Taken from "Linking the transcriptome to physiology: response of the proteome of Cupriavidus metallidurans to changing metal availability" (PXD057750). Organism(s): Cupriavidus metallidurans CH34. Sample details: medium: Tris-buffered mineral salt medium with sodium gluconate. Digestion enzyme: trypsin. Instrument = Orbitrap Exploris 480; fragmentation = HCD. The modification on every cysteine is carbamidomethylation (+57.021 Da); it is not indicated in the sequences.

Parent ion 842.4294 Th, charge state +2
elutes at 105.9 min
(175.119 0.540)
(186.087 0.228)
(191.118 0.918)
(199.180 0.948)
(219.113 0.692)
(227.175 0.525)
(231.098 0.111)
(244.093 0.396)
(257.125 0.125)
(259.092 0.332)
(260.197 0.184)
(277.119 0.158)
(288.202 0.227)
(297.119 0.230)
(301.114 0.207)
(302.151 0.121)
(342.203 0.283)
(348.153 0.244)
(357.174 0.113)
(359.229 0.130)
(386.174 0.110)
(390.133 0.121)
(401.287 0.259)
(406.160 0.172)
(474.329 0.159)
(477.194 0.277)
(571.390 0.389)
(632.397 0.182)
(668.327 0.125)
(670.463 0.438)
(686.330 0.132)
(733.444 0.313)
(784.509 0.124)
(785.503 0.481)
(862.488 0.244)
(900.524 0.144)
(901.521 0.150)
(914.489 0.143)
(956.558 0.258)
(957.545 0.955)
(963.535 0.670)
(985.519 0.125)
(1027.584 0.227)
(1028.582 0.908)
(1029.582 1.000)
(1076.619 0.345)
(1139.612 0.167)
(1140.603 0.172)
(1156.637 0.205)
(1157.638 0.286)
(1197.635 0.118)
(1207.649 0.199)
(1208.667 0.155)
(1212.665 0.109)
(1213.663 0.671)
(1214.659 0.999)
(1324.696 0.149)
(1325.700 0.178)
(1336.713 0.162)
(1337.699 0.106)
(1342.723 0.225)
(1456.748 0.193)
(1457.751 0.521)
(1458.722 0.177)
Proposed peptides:
* AFEEMLTETGTTIIK (confident)
Mods: none
Chemical formula: C74H122N16O26S
Monoisotopic mass: 1682.8437 Da
Precursor mass error: +0.3 ppm
Intensity explained: 24%
Backbone bonds with an ion: 10 of 14
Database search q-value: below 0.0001
Taxon: Cupriavidus metallidurans
Measured neutral mass: 1682.844 Da
Order taken from the database: A1-F2, G10-T11, T12-I13, I14-K15
Annotated peaks:
(175.119 0.540) "unassigned"
(186.087 0.228) "unassigned"
(191.118 0.918) "a2"
(199.180 0.948) "unassigned"
(219.113 0.692) "b2"
(227.175 0.525) "unassigned"
(231.098 0.111) "unassigned"
(244.093 0.396) "unassigned"
(257.125 0.125) "unassigned"
(259.092 0.332) "unassigned"
(260.197 0.184) "y2"
(277.119 0.158) "unassigned"
(288.202 0.227) "unassigned"
(297.119 0.230) "unassigned"
(301.114 0.207) "unassigned"
(302.151 0.121) "unassigned"
(342.203 0.283) "unassigned"
(348.153 0.244) "b3"
(357.174 0.113) "unassigned"
(359.229 0.130) "unassigned"
(386.174 0.110) "unassigned"
(390.133 0.121) "int. EEM"
(401.287 0.259) "unassigned"
(406.160 0.172) "int. FEE"
(474.329 0.159) "y4"
(477.194 0.277) "b4"
(571.390 0.389) "unassigned"
(632.397 0.182) "y6"
(668.327 0.125) "unassigned"
(670.463 0.438) "unassigned"
(686.330 0.132) "unassigned"
(733.444 0.313) "y7"
(784.509 0.124) "unassigned"
(785.503 0.481) "unassigned"
(862.488 0.244) "y8"
(900.524 0.144) "unassigned"
(901.521 0.150) "unassigned"
(914.489 0.143) "unassigned"
(956.558 0.258) "unassigned"
(957.545 0.955) "unassigned"
(963.535 0.670) "y9"
(985.519 0.125) "unassigned"
(1027.584 0.227) "unassigned"
(1028.582 0.908) "unassigned"
(1029.582 1.000) "unassigned"
(1076.619 0.345) "y10"
(1139.612 0.167) "unassigned"
(1140.603 0.172) "unassigned"
(1156.637 0.205) "unassigned"
(1157.638 0.286) "unassigned"
(1197.635 0.118) "unassigned"
(1207.649 0.199) "y11"
(1208.667 0.155) "unassigned"
(1212.665 0.109) "unassigned"
(1213.663 0.671) "unassigned"
(1214.659 0.999) "unassigned"
(1324.696 0.149) "unassigned"
(1325.700 0.178) "unassigned"
(1336.713 0.162) "y12"
(1337.699 0.106) "unassigned"
(1342.723 0.225) "unassigned"
(1456.748 0.193) "unassigned"
(1457.751 0.521) "unassigned"
(1458.722 0.177) "unassigned"
Further peaks fit a co-eluting peptide: LLDQGQAGDNVGLLLR, 2+, precursor 841.46. Ions: 175.119 (y1), 227.175 (b2), 288.202 (y2), 342.203 (b3), 401.287 (y3), 571.390 (y5), 670.463 (y6), 784.509 (y7), 956.558 (y9), 1027.584 (y10), 1212.665 (y12)